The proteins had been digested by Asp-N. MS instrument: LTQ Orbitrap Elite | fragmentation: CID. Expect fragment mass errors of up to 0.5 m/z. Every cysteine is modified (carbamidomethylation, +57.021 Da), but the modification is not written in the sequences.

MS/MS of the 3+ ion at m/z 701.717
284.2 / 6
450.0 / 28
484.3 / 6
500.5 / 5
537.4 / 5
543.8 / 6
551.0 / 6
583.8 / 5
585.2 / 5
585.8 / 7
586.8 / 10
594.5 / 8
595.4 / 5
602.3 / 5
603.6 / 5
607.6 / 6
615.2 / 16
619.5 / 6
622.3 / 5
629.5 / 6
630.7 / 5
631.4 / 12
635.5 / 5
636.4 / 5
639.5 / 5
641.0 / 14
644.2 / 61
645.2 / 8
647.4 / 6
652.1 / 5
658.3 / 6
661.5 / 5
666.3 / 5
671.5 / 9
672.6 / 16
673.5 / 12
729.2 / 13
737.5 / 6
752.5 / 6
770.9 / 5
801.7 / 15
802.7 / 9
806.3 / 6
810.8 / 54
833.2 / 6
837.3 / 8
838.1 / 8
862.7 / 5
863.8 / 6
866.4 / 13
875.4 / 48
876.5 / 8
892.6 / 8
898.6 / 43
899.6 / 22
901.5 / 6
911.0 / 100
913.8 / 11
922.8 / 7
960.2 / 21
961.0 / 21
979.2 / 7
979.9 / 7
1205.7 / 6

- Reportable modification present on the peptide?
  None.

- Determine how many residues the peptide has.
  A total of 19 residues.

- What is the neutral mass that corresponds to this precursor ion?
  In daltons, 2102.129, from (m/z − 1.00728) × 3.

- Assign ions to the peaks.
  898.6: y8
450.0: y8(2+)
500.5: y9(2+)
551.0: y10(2+)
729.2: y13(2+)
810.8: y14(2+)
911.0: y16(2+)
960.2: y17(2+)
284.2: b3
484.3: b5
647.4: b6
1205.7: b11
603.6: b11(2+)
652.1: b12(2+)
922.8: b17(2+)
979.2: b18(2+)
671.5: b13-18(2+)
913.8: b17-18(2+)
615.2: y5 or y11(2+)
801.7: y7 or y14-18(2+)
875.4: b8 or y15(2+)
899.6: y8+i

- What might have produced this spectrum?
  SPVAEYVEKTTPGEKKVLQ
Estimated probability: 99%
Not ruled out: nothing close

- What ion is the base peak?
  The ion y16(2+) accounts for m/z 911.0: the last 16 residues (AEYVEKTTPGEKKVLQ), charge 2+.